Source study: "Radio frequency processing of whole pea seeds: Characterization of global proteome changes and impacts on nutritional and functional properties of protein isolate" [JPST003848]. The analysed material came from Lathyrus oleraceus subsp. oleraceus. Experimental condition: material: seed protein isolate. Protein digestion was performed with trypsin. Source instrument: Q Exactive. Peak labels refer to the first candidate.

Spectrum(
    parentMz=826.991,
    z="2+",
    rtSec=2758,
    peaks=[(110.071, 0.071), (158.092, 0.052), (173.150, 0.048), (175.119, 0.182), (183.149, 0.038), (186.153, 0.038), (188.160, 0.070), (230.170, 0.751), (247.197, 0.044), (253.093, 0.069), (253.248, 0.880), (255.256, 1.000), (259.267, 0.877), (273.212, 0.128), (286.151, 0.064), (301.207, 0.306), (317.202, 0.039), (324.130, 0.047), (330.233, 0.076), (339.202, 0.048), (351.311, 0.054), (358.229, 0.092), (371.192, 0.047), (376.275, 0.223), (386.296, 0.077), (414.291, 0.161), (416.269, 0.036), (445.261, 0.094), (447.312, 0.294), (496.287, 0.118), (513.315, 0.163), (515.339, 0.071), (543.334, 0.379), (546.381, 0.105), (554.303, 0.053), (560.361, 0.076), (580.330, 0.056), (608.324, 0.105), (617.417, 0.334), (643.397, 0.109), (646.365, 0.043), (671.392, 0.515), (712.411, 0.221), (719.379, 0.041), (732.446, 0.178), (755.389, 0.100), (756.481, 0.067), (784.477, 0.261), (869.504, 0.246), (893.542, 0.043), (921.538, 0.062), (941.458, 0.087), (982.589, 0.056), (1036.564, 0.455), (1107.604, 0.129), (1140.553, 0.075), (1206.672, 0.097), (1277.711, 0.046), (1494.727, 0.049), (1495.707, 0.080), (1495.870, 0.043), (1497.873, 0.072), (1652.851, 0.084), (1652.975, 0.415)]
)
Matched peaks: immonium H = 110.071 | cleaved tag = 230.170 | a1 = 273.212 | b1 = 301.207 | int HDA = 324.130 | int LEQ = 371.192 | y1 = 376.275 | a2 = 386.296 | b2 = 414.291 | y2 = 447.312 | a3 = 515.339 | b3 = 543.334 | y3 = 546.381 | b8²⁺ = 554.303 | y4 = 617.417 | a4 = 643.397 | b4 = 671.392 | y5 = 732.446 | a5 = 756.481 | b5 = 784.477 | y6 = 869.504 | a6 = 893.542 | b6 = 921.538 | y7 = 982.589 | b7 = 1036.564 | b8 = 1107.604 | b9 = 1206.672 | b10 = 1277.711 | p = 1652.975
Candidate peptides: {"(tmt)-ALEQLHDAVAK(tmt)": "confident, 99%"}
Formula: C68[13C]8H127N17[15N]2O21; Theoretical neutral mass: 1651.9663 Da; Matched intensity: 52%; Bonds covered: 10 of 10; Neutral mass: 1651.967 Da; Residues whose order the peaks leave open: none